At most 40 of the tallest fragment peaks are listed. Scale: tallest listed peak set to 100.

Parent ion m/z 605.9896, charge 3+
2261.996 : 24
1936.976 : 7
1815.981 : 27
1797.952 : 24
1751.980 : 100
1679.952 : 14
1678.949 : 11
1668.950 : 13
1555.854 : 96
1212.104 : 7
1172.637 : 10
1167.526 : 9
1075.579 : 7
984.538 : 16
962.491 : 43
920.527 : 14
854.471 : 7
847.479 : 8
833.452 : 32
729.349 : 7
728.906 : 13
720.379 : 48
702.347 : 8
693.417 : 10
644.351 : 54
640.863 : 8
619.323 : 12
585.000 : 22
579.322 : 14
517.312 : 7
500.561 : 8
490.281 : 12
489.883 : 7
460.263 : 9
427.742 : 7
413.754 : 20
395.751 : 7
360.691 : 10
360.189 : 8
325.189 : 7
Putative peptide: M(ox)IVRQPLELTETLEK (0.90)
Modified residues: oxidation on M1
Monoisotopic mass: 1814.9812 Da
Precursor error: -18.8 ppm
Measured neutral mass: 1814.947 Da
Interpreted peaks: {"b(3)": 360.189, "y(6)²⁺": 360.691, "b(7)²⁺": 427.742, "y(4)": 490.281, "y(5)": 619.323, "b(5)": 644.351, "y(6)-H2O": 702.347, "y(6)": 720.379, "y(12)²⁺": 728.906, "y(7)": 833.452, "b(7)": 854.471, "y(8)": 962.491, "y(9)": 1075.579, "y(10)": 1172.637, "y(13)": 1555.854, "y(14)": 1668.950, "p": 1815.981}

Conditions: Proteins were subjected to digestion with trypsin. The peptides were measured on timsTOF Pro.